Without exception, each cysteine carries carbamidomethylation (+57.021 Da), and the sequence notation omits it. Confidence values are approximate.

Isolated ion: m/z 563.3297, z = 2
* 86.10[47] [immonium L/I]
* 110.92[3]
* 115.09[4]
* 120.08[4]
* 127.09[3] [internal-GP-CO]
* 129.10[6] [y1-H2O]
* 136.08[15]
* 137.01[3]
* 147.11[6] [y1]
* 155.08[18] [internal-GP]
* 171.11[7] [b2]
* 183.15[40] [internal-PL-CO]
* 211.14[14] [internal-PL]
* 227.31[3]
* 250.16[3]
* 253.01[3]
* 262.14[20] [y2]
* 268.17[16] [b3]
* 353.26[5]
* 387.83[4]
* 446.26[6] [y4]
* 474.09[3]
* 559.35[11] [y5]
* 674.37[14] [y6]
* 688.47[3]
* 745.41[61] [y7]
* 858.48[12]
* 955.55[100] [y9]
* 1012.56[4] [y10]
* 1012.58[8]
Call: LGPLADIAIDK
Assignment confidence: very strong, 99%
Mods: none
Chemical formula: C51H88N12O16
Matched intensity: 84%
Backbone bonds with an ion: 9 of 10
Protein's organism: Nematostella vectensis

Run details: Origin (species): Nematostella vectensis. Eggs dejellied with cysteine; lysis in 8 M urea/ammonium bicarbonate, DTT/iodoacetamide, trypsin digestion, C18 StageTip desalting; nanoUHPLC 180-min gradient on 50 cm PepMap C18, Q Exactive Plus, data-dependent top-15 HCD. Protease used: trypsin. Processing: isotope clusters collapsed and converted to charge 1; other peaks left as measured.